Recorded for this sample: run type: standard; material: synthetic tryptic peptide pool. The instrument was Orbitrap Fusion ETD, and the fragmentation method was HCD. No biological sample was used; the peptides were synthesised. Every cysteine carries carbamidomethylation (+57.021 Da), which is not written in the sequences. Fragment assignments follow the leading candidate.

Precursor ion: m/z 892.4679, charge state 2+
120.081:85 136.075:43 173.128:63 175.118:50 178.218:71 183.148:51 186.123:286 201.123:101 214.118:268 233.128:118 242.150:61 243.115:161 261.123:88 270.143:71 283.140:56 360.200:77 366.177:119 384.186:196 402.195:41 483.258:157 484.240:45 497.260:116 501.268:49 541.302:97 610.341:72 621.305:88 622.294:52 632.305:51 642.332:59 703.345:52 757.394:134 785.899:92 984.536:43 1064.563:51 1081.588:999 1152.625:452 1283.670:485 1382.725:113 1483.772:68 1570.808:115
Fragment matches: 175.118 (y1 +R), 360.200 (y3 +QG), 497.260 (y4 +H), 610.341 (y5 +L), 757.394 (y6 +F), 984.536 (y8 +NL), 1081.588 (y9 +P), 541.302 (y9++), 1152.625 (y10 +A), 1283.670 (y11 +M), 642.332 (y11++), 1382.725 (y12 +V), 1483.772 (y13 +T), 1570.808 (y14 +S), 785.899 (y14++), 214.118 (b2 +NV), 402.195 (b4 +ST), 501.268 (b5 +V), 632.305 (b6 +M), 703.345 (b7 +A), 1064.563 (y9-NH3), 283.140 (b3-H2O), 384.186 (b4-H2O), 483.258 (b5-H2O), 484.240 (b5-NH3), 186.123 (a2), 173.128 (internal TV-CO), 201.123 (internal TV), 120.081 (Imm-F)
Candidates:
- NVSTVMAPNLFLHQGR (prob. 0.99)
Mods: none | Molecular formula: C78H126N24O22S | Precursor error: +0.7 ppm | Bond coverage: 12 of 15 | Stretches of unproven order: N1-V2, N9-L10, Q14-G15